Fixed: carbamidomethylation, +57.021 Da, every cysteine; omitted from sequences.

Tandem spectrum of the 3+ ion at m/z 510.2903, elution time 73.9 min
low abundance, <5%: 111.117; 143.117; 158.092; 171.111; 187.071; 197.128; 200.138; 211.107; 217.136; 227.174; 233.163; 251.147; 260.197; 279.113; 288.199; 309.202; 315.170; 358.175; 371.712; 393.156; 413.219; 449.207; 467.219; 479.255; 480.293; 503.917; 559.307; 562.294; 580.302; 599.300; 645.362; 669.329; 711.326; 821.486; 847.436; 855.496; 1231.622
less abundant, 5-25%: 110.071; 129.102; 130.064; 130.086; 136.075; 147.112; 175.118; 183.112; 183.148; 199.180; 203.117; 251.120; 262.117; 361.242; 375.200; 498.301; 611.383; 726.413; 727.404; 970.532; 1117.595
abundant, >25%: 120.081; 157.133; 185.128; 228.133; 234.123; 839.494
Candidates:
* ALINFMLDLHTIK | 0.99
Modifications: none | Formula: C71H117N17O18S | Error: +0.5 ppm | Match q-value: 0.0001
Fragment annotation: 110.071 [Imm-H] | 120.081 [Imm-F] | 129.102 [y1-H2O] | 130.086 [y1-NH3] | 147.112 [y1] | 157.133 [a2] | 185.128 [b2] | 199.180 [int. LI-CO] | 200.138 [int. IN-CO] | 227.174 [int. LI] | 228.133 [int. IN] | 234.123 [int. NF-CO] | 251.120 [int. FM-CO] | 251.147 [int. LH] | 260.197 [y2] | 262.117 [int. NF] | 279.113 [int. FM] | 361.242 [y3] | 375.200 [int. INF] | 393.156 [int. NFM] | 467.219 [int. DLHT] | 479.255 [int. LDLH] | 480.293 [y4-H2O] | 498.301 [y4] | 559.307 [y9++] | 611.383 [y5] | 726.413 [y6] | 821.486 [y7-H2O] | 839.494 [y7] | 970.532 [y8] | 1117.595 [y9]

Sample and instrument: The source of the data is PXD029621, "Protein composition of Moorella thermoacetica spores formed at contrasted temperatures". The sample comes from Moorella thermoacetica ATCC 39073. Protein digestion was performed with trypsin. Instrument: Exactive Plus, HCD.